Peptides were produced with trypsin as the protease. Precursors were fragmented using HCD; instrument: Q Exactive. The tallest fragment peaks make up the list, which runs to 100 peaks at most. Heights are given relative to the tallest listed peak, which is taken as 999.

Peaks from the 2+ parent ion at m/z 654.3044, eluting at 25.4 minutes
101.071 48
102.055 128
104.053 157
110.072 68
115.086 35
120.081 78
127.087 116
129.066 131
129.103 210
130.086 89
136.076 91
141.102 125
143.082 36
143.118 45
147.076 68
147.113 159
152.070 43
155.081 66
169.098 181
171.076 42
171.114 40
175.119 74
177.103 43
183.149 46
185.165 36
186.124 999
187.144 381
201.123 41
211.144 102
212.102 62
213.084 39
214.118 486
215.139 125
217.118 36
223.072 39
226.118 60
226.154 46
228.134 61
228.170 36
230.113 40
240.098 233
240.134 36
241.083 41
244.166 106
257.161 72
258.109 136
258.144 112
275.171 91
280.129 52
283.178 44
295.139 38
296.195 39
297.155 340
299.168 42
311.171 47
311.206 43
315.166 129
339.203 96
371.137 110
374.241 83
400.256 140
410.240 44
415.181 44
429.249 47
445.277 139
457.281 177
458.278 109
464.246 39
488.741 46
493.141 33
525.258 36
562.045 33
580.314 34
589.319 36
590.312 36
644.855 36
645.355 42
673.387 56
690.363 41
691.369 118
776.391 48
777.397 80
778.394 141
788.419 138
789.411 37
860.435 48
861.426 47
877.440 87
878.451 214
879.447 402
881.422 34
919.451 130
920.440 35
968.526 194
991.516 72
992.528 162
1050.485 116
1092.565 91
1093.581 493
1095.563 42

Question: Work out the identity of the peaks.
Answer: 147.113 is y1 +K; 275.171 is y2 +Q; 374.241 is y3 +V; 445.277 is y4 +A; 673.387 is y6 +DI; 788.419 is y7 +D; 919.451 is y8 +M; 1050.485 is y9 +M; 258.109 is b2 +EQ; 129.103 is y1-H2O; 130.086 is y1-NH3; 257.161 is y2-H2O; 258.144 is y2-NH3; 240.098 is b2-H2O; 241.083 is b2-NH3; 371.137 is b3-H2O; 102.055 is a1; 230.113 is a2; 101.071 is immonium Q; 104.053 is immonium M

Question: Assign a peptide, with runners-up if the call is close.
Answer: EQMMDDIAVQK 0.99

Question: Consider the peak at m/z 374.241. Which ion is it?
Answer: Peak m/z 374.241 -> y3: the last 3 residues (VQK), charge 1+.